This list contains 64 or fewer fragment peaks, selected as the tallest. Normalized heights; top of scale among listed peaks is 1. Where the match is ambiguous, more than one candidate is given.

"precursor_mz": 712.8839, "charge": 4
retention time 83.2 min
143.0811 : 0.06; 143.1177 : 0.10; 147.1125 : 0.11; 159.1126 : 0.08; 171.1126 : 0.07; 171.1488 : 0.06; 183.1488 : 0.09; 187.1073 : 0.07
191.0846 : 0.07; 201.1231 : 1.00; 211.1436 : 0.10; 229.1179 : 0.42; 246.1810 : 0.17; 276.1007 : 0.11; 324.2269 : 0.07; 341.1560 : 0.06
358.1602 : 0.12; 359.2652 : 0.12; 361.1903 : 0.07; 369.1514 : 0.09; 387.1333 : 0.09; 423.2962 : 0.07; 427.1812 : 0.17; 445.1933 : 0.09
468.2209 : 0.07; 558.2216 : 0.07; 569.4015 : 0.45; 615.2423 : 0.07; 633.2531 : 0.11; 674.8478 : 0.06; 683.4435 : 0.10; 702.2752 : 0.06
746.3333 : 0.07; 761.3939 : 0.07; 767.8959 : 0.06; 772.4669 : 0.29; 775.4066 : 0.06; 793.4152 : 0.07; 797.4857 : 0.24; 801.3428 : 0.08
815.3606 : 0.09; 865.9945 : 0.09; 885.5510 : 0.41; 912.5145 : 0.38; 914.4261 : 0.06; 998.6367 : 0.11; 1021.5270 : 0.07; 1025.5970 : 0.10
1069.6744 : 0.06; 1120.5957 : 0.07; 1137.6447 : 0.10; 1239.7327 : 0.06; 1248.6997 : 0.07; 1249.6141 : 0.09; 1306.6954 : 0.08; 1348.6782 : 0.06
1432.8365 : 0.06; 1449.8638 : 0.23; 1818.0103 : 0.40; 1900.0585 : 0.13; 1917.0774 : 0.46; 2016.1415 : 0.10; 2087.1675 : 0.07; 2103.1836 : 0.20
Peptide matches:
1. DLESMGISVVSGSHPLTLLDNNPIIVK (99%)
Modifications: none | Elemental formula: C125H210N32O41S | Calculated mass: 2847.5052 Da | Intensity explained: 71% | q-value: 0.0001 | Order not fixed by the main ion series: D1-L2, M5-G6, G12-H14, P15-L16, T17-L18, P23-I24
What each peak is: [(147.11, "y1"), (246.18, "y2"), (359.27, "y3"), (569.40, "y5"), (683.44, "y6"), (797.49, "y7"), (912.51, "y8"), (1025.60, "y9"), (1239.73, "y11"), (1449.86, "y13"), (865.99, "y16++"), (1818.01, "y17"), (1917.08, "y18"), (2016.14, "y19"), (2103.18, "y20"), (229.12, "b2"), (358.16, "b3"), (445.19, "b4"), (633.25, "b6"), (746.33, "b7"), (1432.84, "y13-NH3"), (1900.06, "y18-NH3"), (427.18, "b4-H2O"), (558.22, "b5-H2O"), (615.24, "b6-H2O"), (815.36, "b8-H2O"), (914.43, "b9-H2O"), (201.12, "a2"), (159.11, "int SV-CO"), (183.15, "int PL-CO"), (187.11, "int SV"), (211.14, "int PL"), (276.10, "int SMG"), (324.23, "int PII"), (369.15, "int SGSH"), (423.30, "int PIIV")]
Likely interfering peptide: LGANAILGVSIAVAR, charge 2, m/z 712.93; its peaks: b2 171.11, y8 772.47, y9 885.55, y10 998.64, y11 1069.67

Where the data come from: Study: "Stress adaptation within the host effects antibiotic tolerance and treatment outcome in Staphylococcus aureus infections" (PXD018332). organism=Staphylococcus aureus. Sample details: extract: insoluble protein fraction, trypsin digest. The proteins were cleaved with trypsin. Mass spectrometer used: Q Exactive.